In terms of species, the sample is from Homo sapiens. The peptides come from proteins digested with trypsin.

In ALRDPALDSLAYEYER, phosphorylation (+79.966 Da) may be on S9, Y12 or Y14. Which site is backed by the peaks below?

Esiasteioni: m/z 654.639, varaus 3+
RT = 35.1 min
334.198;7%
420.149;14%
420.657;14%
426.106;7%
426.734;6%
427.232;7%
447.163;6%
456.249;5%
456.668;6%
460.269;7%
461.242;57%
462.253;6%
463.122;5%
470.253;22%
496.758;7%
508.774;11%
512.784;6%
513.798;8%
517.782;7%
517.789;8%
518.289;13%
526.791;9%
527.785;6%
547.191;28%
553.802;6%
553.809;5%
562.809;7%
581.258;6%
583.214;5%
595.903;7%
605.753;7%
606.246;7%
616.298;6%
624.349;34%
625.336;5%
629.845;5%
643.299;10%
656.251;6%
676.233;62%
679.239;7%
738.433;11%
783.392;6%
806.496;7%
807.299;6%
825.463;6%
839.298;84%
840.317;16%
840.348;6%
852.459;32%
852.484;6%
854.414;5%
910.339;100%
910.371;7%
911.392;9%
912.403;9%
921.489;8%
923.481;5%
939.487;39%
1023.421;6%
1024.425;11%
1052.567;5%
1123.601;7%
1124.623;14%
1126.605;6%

What is seen for y(3) at 547.191 and y(4) at 676.233 fits Y14 and does not fit Y12. Checked against y(4) at 676.233, y(5) at 839.298 and y(6) at 910.339: Y14 fits, no fit for S9. Result: site Y14, ALRDPALDSLAYEY[+79.9663]ER.

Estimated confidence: 99%
Fragment matches: 420.149 (y(5)(2+)), 426.734 (b(8)(2+)), 447.163 (y(6)-NH3(2+)), 456.249 (b(4)), 461.242 (b(9)-H2O(2+)), 470.253 (b(9)(2+)), 517.782 (b(10)-H2O(2+)), 526.791 (b(10)(2+)), 547.191 (y(3)), 553.802 (b(11)-NH3(2+)), 624.349 (b(6)), 676.233 (y(4)), 839.298 (y(5)), 852.459 (b(8)), 910.339 (y(6)), 921.489 (b(9)-H2O), 939.487 (b(9)), 1023.421 (y(7)), 1052.567 (b(10)), 1123.601 (b(11))